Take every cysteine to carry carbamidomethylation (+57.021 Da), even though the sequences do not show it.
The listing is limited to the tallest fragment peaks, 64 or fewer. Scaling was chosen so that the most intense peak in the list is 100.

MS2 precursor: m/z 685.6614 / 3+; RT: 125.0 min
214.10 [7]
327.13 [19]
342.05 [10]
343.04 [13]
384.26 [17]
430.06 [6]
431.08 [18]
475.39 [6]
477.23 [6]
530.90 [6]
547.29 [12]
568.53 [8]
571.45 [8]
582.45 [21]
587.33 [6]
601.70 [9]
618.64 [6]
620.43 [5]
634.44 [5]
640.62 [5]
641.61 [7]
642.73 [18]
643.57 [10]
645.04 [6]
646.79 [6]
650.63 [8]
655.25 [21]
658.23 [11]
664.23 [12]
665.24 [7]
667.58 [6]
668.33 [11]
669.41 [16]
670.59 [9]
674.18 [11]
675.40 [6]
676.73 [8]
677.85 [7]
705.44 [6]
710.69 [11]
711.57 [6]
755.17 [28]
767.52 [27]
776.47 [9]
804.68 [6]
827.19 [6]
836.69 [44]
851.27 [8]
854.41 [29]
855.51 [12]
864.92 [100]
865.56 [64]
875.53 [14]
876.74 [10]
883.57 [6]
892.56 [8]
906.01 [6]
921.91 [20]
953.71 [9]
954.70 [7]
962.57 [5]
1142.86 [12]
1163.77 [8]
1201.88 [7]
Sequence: [Carbamyl]-GILGYSEEPLVSGDYNGNK (prob. 85%)
Precursor mass error: +1.5 ppm
Cleavages seen: 10 of 18
Taxon: Bacillus subtilis
Measured neutral mass: 2053.962 Da
Ion assignments: b2 214.10 | b3 327.13 | b4 384.26 | y9^2 477.23 | b5 547.29 | y11^2 582.45 | b11^2 601.70 | b6 634.44 | b12^2 645.04 | y12^2 646.79 | y14^2 755.17 | y7 767.52 | y15^2 836.69 | y8 854.41 | y8 13C 855.51 | y16^2 864.92 | b8 892.56 | y17^2 921.91 | y9 953.71 | y11 1163.77

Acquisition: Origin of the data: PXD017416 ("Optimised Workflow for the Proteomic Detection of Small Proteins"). Sample organism: Bacillus subtilis subsp. subtilis str. 168. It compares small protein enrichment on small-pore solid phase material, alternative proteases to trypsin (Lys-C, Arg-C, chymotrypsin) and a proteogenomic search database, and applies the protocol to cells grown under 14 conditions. Recorded for this sample: strain: 168 trp+; material: cells; extract: Lys-C digest; method: LTQ Orbitrap Elite, CID. Cleavage enzyme: trypsin. Note that fragmentation was by CID. Expect fragment mass errors of up to 0.5 m/z.